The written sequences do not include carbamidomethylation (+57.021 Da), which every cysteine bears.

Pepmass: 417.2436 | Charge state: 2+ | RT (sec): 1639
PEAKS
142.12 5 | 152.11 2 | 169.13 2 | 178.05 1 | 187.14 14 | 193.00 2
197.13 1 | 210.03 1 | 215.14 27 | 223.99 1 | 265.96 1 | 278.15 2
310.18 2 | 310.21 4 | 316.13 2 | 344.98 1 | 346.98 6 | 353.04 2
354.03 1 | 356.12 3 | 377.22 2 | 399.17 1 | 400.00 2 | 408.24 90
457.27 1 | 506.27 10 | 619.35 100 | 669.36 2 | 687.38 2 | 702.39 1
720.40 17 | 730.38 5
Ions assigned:
y2 +MK	278.15
y3 +V	377.22
y4 +E	506.27
y5 +I	619.35
y5++	310.18
y6 +T	720.40
b2 +LT	215.14
b4 +IE	457.27
b6 +VM	687.38
y6-H2O	702.39
b2-H2O	197.13
b3-H2O	310.21
b6-H2O	669.36
a2	187.14
precursor-H2O++	408.24
Potential peptides:
  LTIEVMK: 99%
Mods: none
Calculated mass: 832.4728 Da
Mass error: -0.2 ppm
Share of listed intensity explained: 88%
Backbone bonds with an ion: 6 of 6
Source protein: Aerobic glycerol-3-phosphate dehydrogenase (glpD, Q99UH2)
Order taken from the database: none

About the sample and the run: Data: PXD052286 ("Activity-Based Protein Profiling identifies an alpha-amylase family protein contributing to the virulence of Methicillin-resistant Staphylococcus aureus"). The sample was obtained from Staphylococcus aureus. Conditions of this sample: strain: USA300 JE2; material: cells; medium: tryptic soy agar with 100 mM MgCl2; time: 24 h growth; extract: streptavidin enrichment of probe-labelled proteins. enzyme=trypsin. Instrument and fragmentation method: LTQ Orbitrap, CID.